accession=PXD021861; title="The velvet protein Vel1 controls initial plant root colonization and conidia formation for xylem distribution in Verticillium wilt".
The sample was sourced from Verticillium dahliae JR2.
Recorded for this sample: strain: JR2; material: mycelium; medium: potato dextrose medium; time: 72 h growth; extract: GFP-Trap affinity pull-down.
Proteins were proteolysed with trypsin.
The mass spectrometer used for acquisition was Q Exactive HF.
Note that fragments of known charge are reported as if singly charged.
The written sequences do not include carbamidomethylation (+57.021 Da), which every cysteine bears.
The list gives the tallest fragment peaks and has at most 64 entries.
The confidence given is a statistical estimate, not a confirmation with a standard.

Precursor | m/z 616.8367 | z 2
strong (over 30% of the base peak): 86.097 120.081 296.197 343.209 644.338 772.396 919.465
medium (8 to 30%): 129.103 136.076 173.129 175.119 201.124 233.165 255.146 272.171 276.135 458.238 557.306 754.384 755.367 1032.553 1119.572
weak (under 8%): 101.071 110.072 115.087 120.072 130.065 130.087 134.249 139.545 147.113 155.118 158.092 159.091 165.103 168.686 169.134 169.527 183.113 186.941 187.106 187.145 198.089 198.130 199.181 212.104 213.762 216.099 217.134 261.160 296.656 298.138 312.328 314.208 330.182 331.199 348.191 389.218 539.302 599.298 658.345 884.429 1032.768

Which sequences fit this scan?
LSIFQSVDAPR - 99%

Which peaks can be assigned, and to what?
[(86.097, "L/I immonium"), (919.465, "y8"), (644.338, "y6"), (772.396, "y7"), (343.209, "y3"), (296.197, "b3-H2O"), (120.081, "F immonium"), (201.124, "b2"), (458.238, "y4"), (173.129, "a2"), (276.135, "internal FQ"), (755.367, "y7-NH3"), (1032.553, "y9"), (175.119, "y1"), (233.165, "internal IF-CO"), (272.171, "y2"), (557.306, "y5"), (255.146, "y2-NH3"), (1119.572, "y10"), (754.384, "y7-H2O"), (261.160, "internal IF"), (183.113, "b2-H2O"), (314.208, "b3"), (348.191, "internal SIF"), (101.071, "Q immonium"), (330.182, "internal SIF-H2O"), (187.106, "internal SV"), (389.218, "internal IFQ"), (198.089, "internal QS-H2O"), (216.099, "internal QS"), (158.092, "y1-NH3")]

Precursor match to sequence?
A theoretical m/z of 616.8353 puts the error at +2.2 ppm.